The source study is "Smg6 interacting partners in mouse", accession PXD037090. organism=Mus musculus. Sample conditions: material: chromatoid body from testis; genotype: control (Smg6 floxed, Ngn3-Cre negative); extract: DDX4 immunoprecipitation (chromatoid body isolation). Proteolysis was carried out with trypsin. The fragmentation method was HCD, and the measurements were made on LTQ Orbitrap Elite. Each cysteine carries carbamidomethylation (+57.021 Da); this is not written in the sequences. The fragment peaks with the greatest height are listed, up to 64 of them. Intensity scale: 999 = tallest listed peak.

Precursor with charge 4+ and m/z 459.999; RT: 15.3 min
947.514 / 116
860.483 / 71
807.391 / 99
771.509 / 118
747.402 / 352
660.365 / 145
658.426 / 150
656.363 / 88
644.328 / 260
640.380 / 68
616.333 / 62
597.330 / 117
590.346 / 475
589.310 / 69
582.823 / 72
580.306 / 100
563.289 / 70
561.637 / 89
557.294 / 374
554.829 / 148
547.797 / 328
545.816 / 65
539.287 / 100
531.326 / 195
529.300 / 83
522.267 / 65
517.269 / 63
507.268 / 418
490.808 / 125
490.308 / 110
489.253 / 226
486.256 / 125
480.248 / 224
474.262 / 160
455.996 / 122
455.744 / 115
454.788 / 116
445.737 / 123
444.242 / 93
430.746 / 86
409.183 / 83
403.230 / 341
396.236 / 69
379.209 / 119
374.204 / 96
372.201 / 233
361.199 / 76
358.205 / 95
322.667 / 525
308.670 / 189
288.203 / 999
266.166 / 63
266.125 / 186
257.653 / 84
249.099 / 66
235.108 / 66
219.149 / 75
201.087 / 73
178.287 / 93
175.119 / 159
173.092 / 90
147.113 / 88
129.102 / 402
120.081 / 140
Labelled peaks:
| m/z | ion |
|---|---|
| 120.081 | immonium F |
| 175.119 | y1 |
| 235.108 | internal FS |
| 249.099 | b2-NH3 |
| 257.653 | y4-NH3^2 |
| 266.125 | b2 |
| 266.166 | y4^2 |
| 288.203 | y2 |
| 322.667 | b5^2 |
| 361.199 | b3-H2O |
| 372.201 | b6^2 |
| 374.204 | y6^2 |
| 379.209 | b3 |
| 403.230 | y3 |
| 430.746 | y7^2 |
| 444.242 | y11^3 |
| 445.737 | b7^2 |
| 455.744 | prec-NH3^4 |
| 455.996 | prec-NH3^4 13C |
| 474.262 | y8^2 |
| 480.248 | b8-H2O^2 |
| 486.256 | internal EKDL |
| 489.253 | b8^2 |
| 507.268 | b4 |
| 517.269 | b13^3 |
| 531.326 | y4 |
| 539.287 | y9-NH3^2 |
| 547.797 | y9^2 |
| 580.306 | b10-H2O^2 |
| 589.310 | b10^2 |
| 597.330 | y10^2 |
| 616.333 | a5 |
| 644.328 | b5 |
| 660.365 | y5 |
| 747.402 | y6 |
| 860.483 | y7 |
| 947.514 | y8 |
Shortlist:
  HQLQHVFSLSEKDLR (0.99)
Mods: none | Matched intensity: 66% | Bond coverage: 13 of 14 | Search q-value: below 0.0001 | Species: Mus musculus | Measured neutral mass: 1835.967 Da